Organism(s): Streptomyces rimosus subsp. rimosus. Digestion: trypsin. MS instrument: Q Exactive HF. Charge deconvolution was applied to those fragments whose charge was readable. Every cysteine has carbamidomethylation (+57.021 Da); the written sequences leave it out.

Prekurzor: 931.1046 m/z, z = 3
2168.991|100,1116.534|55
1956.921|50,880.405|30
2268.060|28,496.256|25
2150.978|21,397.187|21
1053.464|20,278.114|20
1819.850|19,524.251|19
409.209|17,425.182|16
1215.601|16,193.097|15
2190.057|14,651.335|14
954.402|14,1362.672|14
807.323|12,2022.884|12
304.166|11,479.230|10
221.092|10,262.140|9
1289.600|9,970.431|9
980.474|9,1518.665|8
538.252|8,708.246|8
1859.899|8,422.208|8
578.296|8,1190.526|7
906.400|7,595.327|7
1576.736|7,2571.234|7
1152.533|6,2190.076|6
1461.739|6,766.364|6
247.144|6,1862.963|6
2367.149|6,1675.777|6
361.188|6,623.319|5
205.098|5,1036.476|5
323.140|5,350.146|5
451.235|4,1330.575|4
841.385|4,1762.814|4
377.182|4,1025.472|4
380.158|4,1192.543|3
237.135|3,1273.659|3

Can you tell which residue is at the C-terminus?
K, lysine.

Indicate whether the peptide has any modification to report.
No, nothing to report.

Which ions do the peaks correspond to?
{"a2": 193.097, "int. GF": 205.098, "b2": 221.092, "int. VH": 237.135, "int. FV": 247.144, "y2": 262.140, "b3": 278.114, "int. GFV": 304.166, "int. PDH": 350.146, "a4": 397.187, "y3": 409.209, "b4": 425.182, "a5": 496.256, "b5": 524.251, "y4": 538.252, "a6": 595.327, "b6": 623.319, "y5": 651.335, "y6": 766.364, "y7": 880.405, "y18++": 1036.476, "y9": 1116.534, "y10": 1215.601, "b13": 1330.575, "y11": 1362.672, "y12": 1461.739, "b16": 1675.777, "y16": 1819.850, "y17": 1956.921, "y19-H2O": 2150.978, "y19": 2168.991, "y20": 2268.060, "y21": 2367.149, "y23": 2571.234}

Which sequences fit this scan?
GYGFVVPDHGGEDVFVHVNDLEFDK
Conf.: 0.99

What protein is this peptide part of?
Cold shock protein CspV (cspV, A0ABY3YS64), residues 76 to 100.

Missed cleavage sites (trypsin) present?
None.